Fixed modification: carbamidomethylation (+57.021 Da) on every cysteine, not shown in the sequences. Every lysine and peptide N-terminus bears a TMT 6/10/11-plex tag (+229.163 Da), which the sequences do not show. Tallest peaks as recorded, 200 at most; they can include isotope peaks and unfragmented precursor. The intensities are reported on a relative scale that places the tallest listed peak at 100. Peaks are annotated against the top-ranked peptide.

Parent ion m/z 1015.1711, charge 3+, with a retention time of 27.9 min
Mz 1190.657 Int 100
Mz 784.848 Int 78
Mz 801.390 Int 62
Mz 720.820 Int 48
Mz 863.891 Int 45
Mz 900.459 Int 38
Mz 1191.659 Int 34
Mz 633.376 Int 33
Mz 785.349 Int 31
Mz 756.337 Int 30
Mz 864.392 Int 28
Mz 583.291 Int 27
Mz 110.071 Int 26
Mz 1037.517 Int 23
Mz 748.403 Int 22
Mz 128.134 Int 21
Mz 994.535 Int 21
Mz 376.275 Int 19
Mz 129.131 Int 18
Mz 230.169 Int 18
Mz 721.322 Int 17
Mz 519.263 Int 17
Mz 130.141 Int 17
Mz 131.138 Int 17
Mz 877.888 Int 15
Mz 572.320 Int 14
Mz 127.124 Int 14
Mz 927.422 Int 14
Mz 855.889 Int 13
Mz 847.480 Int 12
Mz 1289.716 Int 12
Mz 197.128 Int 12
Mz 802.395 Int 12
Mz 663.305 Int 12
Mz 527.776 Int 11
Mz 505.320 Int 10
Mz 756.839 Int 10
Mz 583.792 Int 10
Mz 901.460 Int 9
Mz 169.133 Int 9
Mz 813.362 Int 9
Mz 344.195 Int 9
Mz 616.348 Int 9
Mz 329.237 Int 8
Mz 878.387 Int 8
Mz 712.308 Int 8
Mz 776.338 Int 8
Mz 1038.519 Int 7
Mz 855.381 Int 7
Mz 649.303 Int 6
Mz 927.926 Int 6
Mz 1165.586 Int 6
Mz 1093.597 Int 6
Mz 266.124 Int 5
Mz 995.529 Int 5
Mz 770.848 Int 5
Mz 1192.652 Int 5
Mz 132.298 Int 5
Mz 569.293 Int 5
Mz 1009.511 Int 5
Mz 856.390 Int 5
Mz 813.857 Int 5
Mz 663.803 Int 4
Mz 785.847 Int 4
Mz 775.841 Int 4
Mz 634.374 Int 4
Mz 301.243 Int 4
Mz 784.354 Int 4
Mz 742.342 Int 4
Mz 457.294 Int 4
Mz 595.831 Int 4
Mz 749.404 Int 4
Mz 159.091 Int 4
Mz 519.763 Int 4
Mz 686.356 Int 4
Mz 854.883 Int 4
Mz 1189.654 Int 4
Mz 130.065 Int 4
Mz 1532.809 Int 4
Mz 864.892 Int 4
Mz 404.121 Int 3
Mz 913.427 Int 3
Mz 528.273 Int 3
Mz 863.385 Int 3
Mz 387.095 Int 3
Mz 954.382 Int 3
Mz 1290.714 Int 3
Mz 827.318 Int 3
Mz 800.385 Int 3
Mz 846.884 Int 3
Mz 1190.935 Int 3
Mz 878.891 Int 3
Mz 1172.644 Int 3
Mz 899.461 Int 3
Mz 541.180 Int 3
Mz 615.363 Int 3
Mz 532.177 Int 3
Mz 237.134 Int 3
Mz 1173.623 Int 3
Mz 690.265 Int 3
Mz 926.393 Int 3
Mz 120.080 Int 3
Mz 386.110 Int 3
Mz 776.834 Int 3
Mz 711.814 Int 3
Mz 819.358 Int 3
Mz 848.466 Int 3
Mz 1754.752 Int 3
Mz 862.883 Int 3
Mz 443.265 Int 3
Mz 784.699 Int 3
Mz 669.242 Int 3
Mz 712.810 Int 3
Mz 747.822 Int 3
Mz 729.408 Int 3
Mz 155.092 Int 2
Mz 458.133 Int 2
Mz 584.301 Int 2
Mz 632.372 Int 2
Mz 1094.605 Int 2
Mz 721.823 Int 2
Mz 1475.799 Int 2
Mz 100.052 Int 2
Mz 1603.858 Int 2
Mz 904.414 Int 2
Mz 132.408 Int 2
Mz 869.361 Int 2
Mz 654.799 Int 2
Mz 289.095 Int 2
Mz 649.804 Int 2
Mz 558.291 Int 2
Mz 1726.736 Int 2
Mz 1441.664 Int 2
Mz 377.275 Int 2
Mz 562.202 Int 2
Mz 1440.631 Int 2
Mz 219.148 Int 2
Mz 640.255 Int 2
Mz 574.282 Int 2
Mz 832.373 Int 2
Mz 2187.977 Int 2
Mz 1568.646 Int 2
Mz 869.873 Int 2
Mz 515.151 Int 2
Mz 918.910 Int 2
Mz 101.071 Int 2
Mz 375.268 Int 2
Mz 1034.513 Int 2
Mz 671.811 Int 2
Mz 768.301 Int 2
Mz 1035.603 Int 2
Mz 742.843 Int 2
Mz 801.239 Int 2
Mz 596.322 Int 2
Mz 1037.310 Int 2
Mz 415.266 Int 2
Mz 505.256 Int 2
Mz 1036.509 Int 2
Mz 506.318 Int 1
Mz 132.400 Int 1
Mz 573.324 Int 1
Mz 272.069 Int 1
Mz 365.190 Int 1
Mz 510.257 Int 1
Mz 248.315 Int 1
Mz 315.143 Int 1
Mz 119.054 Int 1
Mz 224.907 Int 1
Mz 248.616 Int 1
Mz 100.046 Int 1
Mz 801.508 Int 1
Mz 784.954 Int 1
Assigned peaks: 1190.66 = y(8)+ | 784.85 = b(12)++ | 801.39 = b(5)+ | 720.82 = b(10)++ | 900.46 = b(6)+ | 1191.66 = y(8)+ isotope | 633.38 = y(3)+ | 785.35 = b(12)++ isotope | 756.34 = b(11)++ | 583.29 = b(8)++ | 110.07 = H immonium | 1037.52 = b(7)+ | 748.40 = y(4)+ | 128.13 = reporter ion | 994.54 = y(6)+ | 376.28 = y(1)+ | 129.13 = reporter ion | 230.17 = whole tag | 721.32 = b(10)++ isotope | 519.26 = b(7)++ | 130.14 = reporter ion | 131.14 = reporter ion | 877.89 = b(13)++ | 572.32 = b(3)+ | 127.12 = reporter ion | 927.42 = b(14)++ | 847.48 = y(5)+ | 1289.72 = y(9)+ | 197.13 = internal VP | 802.40 = b(5)+ isotope | 663.31 = b(9)++ | 505.32 = y(2)+ | 756.84 = b(11)++ isotope | 583.79 = b(8)++ isotope | 901.46 = b(6)+ isotope | 169.13 = internal VP-CO | 344.20 = internal PVF | 616.35 = y(3)-NH3+ | 329.24 = b(1)+ | 878.39 = b(13)++ isotope | 712.31 = b(10)-NH3++ | 776.34 = b(12)-NH3++ | 1038.52 = b(7)+ isotope | 927.93 = b(14)++ isotope | 1165.59 = b(8)+ | 1093.60 = y(7)+ | 266.12 = internal HQ | 1192.65 = y(8)+ 2nd isotope | 663.80 = b(9)++ isotope | 785.85 = b(12)++ 2nd isotope | 775.84 = b(12)-H2O++ | 634.37 = y(3)+ isotope | 301.24 = a(1)+ | 784.35 = b(5)-NH3+ | 457.29 = b(2)+ | 595.83 = y(8)++ | 749.40 = y(4)+ isotope | 159.09 = W immonium | 519.76 = b(7)++ isotope | 686.36 = b(4)+ | 1532.81 = y(11)+ | 404.12 = internal QCD | 1290.71 = y(9)+ isotope | 878.89 = b(13)++ 2nd isotope | 1172.64 = y(8)-H2O+ | 541.18 = internal HQCD | 615.36 = y(3)-H2O+ | 237.13 = internal VH | 1173.62 = y(8)-NH3+ | 120.08 = F immonium | 776.83 = b(12)-NH3++ isotope | 711.81 = b(10)-H2O++ | 1754.75 = b(13)+ | 443.27 = internal VPVF | 712.81 = b(10)-NH3++ isotope | 747.82 = b(11)-NH3++ | 729.41 = y(10)-H2O++ | 1094.61 = y(7)+ isotope | 721.82 = b(10)++ 2nd isotope | 1475.80 = y(10)+ | 1603.86 = y(12)+ | 654.80 = b(9)-NH3++ | 289.10 = internal QC | 558.29 = internal PVFVD | 377.28 = y(1)+ isotope | 1440.63 = b(10)+ | 574.28 = b(8)-H2O++ | 918.91 = b(14)-NH3++ | 101.07 = Q immonium | 573.32 = b(3)+ isotope | 365.19 = internal VHQ | 510.26 = b(7)-H2O++ | 315.14 = internal AGW
Ranked matches:
#1 VQDNDVHQCDAGWVPVFVDQEK, probability 0.99
Modifications: only the fixed ones; Calculated monoisotopic mass: 3042.4911 Da; Error: +0.1 ppm; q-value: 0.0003; From protein: Cytosolic Fe-S cluster assembly factor NUBP2 (NUBP2, Q5ZKV4); Position in protein: 65-86; Residues whose order the peaks leave open: none

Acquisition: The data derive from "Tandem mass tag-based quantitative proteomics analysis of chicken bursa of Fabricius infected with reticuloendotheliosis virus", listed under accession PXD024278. The biological source of the sample is Gallus gallus. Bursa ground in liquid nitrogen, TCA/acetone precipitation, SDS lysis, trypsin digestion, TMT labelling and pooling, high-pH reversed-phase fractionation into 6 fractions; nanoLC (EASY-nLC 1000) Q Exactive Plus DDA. Sample conditions: strain: specific-pathogen-free chicken; material: bursa of Fabricius; fraction: 5. For digestion, trypsin was used. Spectra from Q Exactive Plus, fragmentation method HCD.